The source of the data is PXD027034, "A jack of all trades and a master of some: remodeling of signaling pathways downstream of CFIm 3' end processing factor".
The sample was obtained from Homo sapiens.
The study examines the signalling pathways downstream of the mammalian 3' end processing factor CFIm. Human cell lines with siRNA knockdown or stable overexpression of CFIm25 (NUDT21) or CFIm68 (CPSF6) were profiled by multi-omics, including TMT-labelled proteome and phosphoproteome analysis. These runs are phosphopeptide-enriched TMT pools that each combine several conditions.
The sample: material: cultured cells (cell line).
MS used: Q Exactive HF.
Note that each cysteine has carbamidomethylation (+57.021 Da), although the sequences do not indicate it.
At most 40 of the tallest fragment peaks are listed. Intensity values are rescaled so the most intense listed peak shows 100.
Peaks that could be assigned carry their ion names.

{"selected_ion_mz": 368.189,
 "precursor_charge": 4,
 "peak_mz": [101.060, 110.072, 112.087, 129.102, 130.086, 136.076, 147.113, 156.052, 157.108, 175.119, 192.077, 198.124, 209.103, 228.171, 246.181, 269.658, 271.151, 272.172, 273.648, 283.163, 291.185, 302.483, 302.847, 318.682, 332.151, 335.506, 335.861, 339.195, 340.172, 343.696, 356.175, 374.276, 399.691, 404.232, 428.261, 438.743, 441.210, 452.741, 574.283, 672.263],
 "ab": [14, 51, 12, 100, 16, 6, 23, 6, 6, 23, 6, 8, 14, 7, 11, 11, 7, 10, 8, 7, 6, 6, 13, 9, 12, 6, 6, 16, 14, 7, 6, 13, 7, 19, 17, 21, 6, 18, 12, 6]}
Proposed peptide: none found
Observed mass: 1468.727 Da